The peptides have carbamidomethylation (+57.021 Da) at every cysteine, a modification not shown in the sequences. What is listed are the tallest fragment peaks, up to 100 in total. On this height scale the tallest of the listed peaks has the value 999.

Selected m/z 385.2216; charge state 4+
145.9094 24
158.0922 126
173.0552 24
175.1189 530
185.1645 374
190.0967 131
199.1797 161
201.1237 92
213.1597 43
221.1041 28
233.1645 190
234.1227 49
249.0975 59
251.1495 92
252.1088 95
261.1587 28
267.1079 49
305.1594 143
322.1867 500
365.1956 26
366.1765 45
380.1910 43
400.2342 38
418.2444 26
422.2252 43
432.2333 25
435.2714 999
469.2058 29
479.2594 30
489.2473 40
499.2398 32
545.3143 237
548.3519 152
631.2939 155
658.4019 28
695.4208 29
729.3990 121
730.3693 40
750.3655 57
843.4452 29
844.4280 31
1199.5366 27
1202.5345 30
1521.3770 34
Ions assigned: 435.2714 is y3, 175.1189 is y1, 322.1867 is y2, 185.1645 is a2, 233.1645 is int FI-CO, 548.3519 is y4, 305.1594 is y2-NH3, 158.0922 is y1-NH3, 729.3990 is b6, 252.1088 is int HN, 251.1495 is int HL, 249.0975 is int EH-H2O, 267.1079 is int EH, 366.1765 is int VEH, 422.2252 is b7++, 380.1910 is int EHL, 213.1597 is b2, 479.2594 is b4, 695.4208 is y5, 843.4452 is b7, 261.1587 is int FI, 418.2444 is y3-NH3
Possible peptides:
1. LVEHLHNFILFR 0.99
Mods: none
Elemental formula: C74H112N20O16
Error: +0.5 ppm
Matched intensity: 74%
Bond coverage: 8 of 11
Protein: ATP-binding cassette sub-family D member 3 (ABCD3, P28288)
Observed mass: 1536.857 Da
Stretches of unproven order: L1-V2, E3-H4, L5-H6

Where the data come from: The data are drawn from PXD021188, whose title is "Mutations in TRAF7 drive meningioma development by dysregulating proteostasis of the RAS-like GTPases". Sample species: Homo sapiens. The study asks how loss of the E3 ubiquitin ligase TRAF7, mutated in meningioma, rewires the proteome of primary meningeal cells. These shotgun proteome runs likely compare TRAF7 knockdown (shTRAF7) with GFP control knockdown (shGFP), in triplicate. Tryptic digests of meningeal cells; about 3 µg peptides on an Ultimate 3000 RSLCnano with in-house C18 column and 140 min gradient, coupled to a Q Exactive HF; data-dependent top-16 acquisition, positive mode, HCD. Conditions of this sample: material: primary meningeal cells; extract: tryptic digest, total proteome. Digestion enzyme: trypsin. Instrument = Q Exactive HF.